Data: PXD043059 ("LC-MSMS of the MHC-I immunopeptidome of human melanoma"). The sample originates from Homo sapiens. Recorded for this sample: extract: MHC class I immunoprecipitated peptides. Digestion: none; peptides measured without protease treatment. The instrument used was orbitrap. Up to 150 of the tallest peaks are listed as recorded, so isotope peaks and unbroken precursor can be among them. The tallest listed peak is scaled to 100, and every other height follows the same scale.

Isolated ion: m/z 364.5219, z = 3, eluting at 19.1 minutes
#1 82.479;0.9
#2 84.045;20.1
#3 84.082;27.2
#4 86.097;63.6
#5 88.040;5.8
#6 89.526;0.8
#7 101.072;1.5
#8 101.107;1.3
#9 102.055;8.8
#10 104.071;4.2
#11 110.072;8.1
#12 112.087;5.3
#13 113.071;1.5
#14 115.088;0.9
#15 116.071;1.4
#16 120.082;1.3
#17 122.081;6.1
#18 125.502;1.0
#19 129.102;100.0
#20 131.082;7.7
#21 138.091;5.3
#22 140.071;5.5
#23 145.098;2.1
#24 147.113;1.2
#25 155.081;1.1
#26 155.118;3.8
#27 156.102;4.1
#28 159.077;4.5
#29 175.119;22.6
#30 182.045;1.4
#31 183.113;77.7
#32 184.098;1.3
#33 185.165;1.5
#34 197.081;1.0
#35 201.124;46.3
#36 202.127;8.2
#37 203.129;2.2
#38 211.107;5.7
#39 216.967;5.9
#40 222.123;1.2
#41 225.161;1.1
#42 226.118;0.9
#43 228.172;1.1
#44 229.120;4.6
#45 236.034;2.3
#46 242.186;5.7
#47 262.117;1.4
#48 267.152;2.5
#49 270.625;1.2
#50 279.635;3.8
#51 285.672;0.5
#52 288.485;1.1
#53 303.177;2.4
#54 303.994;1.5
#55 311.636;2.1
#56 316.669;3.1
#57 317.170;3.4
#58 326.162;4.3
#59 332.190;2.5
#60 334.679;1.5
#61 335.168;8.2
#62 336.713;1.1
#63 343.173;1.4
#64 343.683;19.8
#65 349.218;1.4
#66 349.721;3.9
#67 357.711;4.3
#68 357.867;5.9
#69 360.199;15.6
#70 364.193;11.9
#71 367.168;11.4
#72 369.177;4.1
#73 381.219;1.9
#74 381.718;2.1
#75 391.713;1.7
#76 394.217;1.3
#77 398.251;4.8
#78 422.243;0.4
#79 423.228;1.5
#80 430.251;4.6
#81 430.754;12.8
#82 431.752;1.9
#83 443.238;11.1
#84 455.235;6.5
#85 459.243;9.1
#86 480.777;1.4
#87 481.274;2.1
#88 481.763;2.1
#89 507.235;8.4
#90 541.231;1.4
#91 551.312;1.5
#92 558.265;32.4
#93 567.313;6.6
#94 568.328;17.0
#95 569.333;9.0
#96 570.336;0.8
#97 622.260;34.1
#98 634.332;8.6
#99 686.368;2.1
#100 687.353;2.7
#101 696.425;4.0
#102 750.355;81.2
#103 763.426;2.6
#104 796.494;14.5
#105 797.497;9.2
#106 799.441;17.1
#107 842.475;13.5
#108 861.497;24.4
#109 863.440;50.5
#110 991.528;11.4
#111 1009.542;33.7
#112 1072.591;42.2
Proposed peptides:
1. EVLKDM[Oxidation]GQR: 0.99
Chemical formula: C44H78N14O16S
Monoisotopic mass: 1090.5441 Da
Precursor error: -0.2 ppm
Explained intensity: 46%
Protein's organism: Homo sapiens
Observed mass: 1090.544 Da
Annotated peaks: 750.36 y6 | 86.10 imm. L/I | 863.44 y7 | 201.12 a2 | 622.26 y5 | 558.27 y5-CH4SO | 84.08 imm. K-NH3 | 175.12 y1 | 84.05 imm. E-H2O | 799.44 y7-CH4SO | 360.20 y3 | 367.17 y6-NH3 2+ | 443.24 y4-CH4SO | 102.06 a1 | 507.24 y4 | 202.13 a2 13C | 567.31 b5-H2O | 88.04 imm. D | 211.11 b2-H2O | 112.09 imm. R-NH3 | 229.12 b2 | 279.64 y5-CH4SO 2+ | 303.18 y2 | 203.13 a2 13C2 | 481.76 y8 2+ | 311.64 y5 2+ | 101.07 imm. Q | 343.17 y3-NH3 | 101.11 imm. K | 288.49 y7 3+